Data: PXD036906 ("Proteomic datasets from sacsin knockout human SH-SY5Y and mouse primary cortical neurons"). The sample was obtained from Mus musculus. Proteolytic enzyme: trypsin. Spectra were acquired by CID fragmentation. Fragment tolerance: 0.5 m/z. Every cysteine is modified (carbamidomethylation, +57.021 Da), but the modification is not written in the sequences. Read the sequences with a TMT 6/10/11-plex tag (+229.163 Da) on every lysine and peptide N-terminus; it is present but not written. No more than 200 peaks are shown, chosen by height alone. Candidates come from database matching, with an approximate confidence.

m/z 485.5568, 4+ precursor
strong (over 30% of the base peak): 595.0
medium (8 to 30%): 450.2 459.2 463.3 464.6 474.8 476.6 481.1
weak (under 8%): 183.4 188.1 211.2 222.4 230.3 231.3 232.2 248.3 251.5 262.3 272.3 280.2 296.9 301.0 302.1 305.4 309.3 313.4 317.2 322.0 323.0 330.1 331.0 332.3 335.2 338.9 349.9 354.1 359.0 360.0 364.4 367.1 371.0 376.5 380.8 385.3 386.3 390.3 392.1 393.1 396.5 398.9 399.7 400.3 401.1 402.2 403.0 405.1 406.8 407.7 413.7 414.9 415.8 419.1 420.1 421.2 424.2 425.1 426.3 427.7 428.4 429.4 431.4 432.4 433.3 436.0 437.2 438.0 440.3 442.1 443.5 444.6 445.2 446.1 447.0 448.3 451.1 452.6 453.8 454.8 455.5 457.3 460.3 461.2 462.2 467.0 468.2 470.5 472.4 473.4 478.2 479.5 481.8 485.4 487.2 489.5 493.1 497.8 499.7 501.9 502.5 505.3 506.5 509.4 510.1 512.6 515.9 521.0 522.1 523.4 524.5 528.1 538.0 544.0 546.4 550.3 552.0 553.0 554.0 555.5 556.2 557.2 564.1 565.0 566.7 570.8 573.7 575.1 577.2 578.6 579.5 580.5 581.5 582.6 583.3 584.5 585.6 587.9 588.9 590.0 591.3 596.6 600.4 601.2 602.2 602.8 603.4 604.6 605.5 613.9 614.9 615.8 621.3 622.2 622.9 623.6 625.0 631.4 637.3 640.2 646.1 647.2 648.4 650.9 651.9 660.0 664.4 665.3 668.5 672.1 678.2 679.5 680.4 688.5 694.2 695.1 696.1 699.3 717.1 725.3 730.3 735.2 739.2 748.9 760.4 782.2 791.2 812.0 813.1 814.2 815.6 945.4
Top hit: GRPPKPLGGGTSK, 99%
Modifications: only the fixed ones; Elemental formula: C78[13C]12H154N21[15N]3O22; Calculated monoisotopic mass: 1938.1983 Da; Error: -0.1 ppm; Matched intensity: 12%; Bonds covered: 4 of 12; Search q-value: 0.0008; Protein's organism: Mus musculus; Stretches of unproven order: G1-R2, P3-K5, P6-T11
Peak labels: 376.5 is y1; 443.5 is b2; 444.6 is b2 isotope; 463.3 is y2; 464.6 is y8-H2O++; 473.4 is y8++; 481.1 is p-H2O++++